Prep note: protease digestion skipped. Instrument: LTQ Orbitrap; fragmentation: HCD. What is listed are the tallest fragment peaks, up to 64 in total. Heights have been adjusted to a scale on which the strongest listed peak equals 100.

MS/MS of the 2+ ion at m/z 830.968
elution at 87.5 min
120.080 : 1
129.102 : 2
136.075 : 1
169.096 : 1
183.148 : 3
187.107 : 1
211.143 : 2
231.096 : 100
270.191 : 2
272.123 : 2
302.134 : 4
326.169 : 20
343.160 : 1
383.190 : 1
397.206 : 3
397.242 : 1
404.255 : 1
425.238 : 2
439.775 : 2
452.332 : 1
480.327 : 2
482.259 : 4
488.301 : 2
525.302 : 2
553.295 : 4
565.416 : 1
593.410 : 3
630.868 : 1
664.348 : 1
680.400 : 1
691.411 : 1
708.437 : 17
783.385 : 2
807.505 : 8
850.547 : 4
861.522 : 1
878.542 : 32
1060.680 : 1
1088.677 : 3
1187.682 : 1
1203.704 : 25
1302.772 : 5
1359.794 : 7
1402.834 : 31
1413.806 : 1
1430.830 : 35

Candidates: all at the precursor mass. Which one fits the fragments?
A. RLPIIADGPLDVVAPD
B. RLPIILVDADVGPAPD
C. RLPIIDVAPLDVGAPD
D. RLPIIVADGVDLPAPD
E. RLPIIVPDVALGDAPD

Option C.

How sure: 0.99
Ion assignments:
y2	231.10
y3	302.13
y8	783.39
b2	270.19
b4	480.33
b5	593.41
b6	708.44
b7	807.51
b8	878.54
b8^2+	439.78
b9^2+	488.30
b10	1088.68
b11	1203.70
b12	1302.77
b13	1359.79
b13^2+	680.40
b14	1430.83
b6-NH3	691.41
b8-NH3	861.52
b14-NH3	1413.81
a4	452.33
a5	565.42
a8	850.55
a10	1060.68
a14	1402.83
int(AP)	169.10
int(LP-CO)	183.15
int(LP)	211.14
int(DVG)	272.12
int(PLD)	326.17
int(DVGA)	343.16
int(DVAP)	383.19
int(APLD)	397.21
int(PLDV)	425.24
int(PLDVG)	482.26
int(PLDVGA)	553.30